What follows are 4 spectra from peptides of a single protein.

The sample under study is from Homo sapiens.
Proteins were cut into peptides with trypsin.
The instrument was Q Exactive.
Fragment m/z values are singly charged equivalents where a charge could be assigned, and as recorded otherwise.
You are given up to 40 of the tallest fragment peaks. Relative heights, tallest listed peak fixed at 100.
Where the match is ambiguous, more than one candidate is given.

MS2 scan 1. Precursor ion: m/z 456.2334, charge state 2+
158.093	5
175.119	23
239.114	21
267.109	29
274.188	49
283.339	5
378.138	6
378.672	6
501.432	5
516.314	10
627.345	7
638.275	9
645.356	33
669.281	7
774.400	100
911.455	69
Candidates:
1. HEELEVR [0.99]
Labelled peaks: y_1-NH3 (158.093); y_1 (175.119); a_2 (239.114); b_2 (267.109); y_2 (274.188); b_3-H2O (378.138); y_4 (516.314); y_5-H2O (627.345); b_5 (638.275); y_5 (645.356); y_6 (774.400); p (911.455)

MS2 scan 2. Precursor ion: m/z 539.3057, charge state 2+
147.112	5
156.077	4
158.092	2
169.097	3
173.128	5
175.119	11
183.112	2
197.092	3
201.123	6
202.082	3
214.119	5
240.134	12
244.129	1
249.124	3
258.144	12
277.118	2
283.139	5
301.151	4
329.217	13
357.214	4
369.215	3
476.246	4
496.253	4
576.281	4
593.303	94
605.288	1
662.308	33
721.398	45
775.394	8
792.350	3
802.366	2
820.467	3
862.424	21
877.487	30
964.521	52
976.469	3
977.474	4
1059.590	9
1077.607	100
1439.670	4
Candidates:
1. LSGVKPTGYR [0.99]
Labelled peaks: y_1-NH3 (158.092); a_2 (173.128); y_1 (175.119); b_2-H2O (183.112); b_2 (201.123); b_3-H2O (240.134); internal-SGV (244.129); b_3 (258.144); a_4 (329.217); b_4 (357.214); y_4 (496.253); y_5-NH3 (576.281); y_5 (593.303); y_6 (721.398); y_7 (820.467); y_8 (877.487); y_9 (964.521); p (1077.607)

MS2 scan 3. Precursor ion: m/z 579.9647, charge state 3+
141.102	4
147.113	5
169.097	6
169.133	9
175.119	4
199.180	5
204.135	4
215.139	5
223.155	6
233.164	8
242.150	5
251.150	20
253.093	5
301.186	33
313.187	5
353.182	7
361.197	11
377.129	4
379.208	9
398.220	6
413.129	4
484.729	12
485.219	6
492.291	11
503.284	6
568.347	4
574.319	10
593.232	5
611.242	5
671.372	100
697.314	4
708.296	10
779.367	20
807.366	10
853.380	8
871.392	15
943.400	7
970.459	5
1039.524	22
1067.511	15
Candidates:
1. LFHDDKDPVPATTPGK [0.99]
Labelled peaks: internal-PA-CO (141.102); y_1 (147.113); internal-PA (169.097); y_2 (204.135); a_2 (233.164); internal-HD (253.093); y_3 (301.186); b_3 (398.220); b_8(2+) (484.729); y_5 (503.284); y_6 (574.319); y_7 (671.372); b_7-H2O (853.380); b_7 (871.392); a_9 (1039.524); b_9 (1067.511)

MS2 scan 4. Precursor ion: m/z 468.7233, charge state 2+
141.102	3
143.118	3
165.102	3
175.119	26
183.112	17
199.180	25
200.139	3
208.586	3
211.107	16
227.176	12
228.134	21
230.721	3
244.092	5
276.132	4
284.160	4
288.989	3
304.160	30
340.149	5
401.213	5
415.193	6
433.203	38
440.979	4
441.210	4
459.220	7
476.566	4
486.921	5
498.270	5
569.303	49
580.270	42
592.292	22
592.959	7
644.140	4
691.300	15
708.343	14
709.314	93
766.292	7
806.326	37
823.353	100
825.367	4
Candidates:
1. LNEFEER [0.99]
Labelled peaks: y_1 (175.119); a_2 (200.139); b_2-NH3 (211.107); b_2 (228.134); internal-NE (244.092); y_2 (304.160); b_3-NH3 (340.149); y_3-H2O (415.193); y_3 (433.203); y_4 (580.270); y_5-H2O (691.300); y_5 (709.314); y_6-NH3 (806.326); y_6 (823.353)

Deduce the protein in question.
Unconventional myosin-Vb (MYO5B, Q9ULV0).